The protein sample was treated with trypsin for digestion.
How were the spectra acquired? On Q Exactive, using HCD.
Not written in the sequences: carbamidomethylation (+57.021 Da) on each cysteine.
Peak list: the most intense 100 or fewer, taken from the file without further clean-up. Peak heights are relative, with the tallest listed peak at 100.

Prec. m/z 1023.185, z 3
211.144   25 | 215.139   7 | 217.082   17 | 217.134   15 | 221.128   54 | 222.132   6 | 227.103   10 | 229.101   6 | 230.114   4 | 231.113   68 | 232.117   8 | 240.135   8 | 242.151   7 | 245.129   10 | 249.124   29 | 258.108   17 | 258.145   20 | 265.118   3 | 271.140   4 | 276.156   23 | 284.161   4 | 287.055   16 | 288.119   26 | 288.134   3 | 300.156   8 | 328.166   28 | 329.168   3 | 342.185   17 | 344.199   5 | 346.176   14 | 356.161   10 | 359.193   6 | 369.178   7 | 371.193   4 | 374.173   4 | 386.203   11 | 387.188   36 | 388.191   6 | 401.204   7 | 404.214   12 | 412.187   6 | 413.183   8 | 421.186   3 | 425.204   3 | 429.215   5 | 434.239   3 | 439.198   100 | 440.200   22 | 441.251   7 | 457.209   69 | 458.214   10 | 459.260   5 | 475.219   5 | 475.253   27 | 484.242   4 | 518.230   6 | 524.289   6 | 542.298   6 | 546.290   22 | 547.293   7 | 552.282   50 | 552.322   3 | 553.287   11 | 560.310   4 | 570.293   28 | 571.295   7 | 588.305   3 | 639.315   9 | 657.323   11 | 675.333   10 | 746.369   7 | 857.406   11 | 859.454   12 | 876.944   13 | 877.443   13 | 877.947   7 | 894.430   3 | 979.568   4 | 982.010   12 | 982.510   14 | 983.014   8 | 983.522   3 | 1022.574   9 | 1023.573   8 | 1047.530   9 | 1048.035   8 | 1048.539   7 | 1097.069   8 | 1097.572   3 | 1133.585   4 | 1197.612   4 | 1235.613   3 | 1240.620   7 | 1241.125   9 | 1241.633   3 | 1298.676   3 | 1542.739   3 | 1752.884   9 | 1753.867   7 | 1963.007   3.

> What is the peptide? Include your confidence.
  EPFTLSEAVMPIPLPERGEDLAEAAQEK, probability 99%

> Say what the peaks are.
227.103 -> b2 | 258.145 -> y2-H2O | 271.140 -> internal-AAQ | 276.156 -> y2 | 288.119 -> internal-SEA | 300.156 -> internal-EAV | 342.185 -> internal-MPI | 346.176 -> a3 | 356.161 -> b3-H2O | 374.173 -> b3 | 386.203 -> y3-H2O | 387.188 -> y3-NH3 | 388.191 -> y3-NH3+i | 401.204 -> internal-LSEA | 404.214 -> y3 | 441.251 -> internal-VMPI | 457.209 -> b4-H2O | 458.214 -> b4-H2O+i | 459.260 -> internal-PFTL | 475.219 -> b4 | 475.253 -> y4 | 546.290 -> y5 | 547.293 -> y5+i | 560.310 -> a5 | 570.293 -> b5-H2O | 571.295 -> b5-H2O+i | 588.305 -> b5 | 657.323 -> b6-H2O | 675.333 -> b6 | 746.369 -> y7 | 857.406 -> b8-H2O | 859.454 -> y8 | 876.944 -> y16(2+) | 877.443 -> y16(2+)+i | 877.947 -> y16(2+)+2i | 982.010 -> y18(2+) | 982.510 -> y18(2+)+i | 983.014 -> y18(2+)+2i | 983.522 -> y18(2+)+3i | 1047.530 -> b19(2+) | 1048.035 -> b19(2+)+i | 1048.539 -> b19(2+)+2i | 1097.069 -> y20(2+) | 1097.572 -> y20(2+)+i | 1240.620 -> y23(2+) | 1241.125 -> y23(2+)+i | 1241.633 -> y23(2+)+2i | 1542.739 -> y14 | 1752.884 -> y16 | 1963.007 -> y18

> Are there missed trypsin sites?
1; cleavage was missed after R17.

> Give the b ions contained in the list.
b2, b3, b4, b5, b6 and b19.

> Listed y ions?
y2, y3, y4, y5, y7, y8, y14, y16, y18, y20 and y23.

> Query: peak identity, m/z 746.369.
m/z 746.369 is labelled y7, which refers to the last 7 residues (AEAAQEK), charge 1+.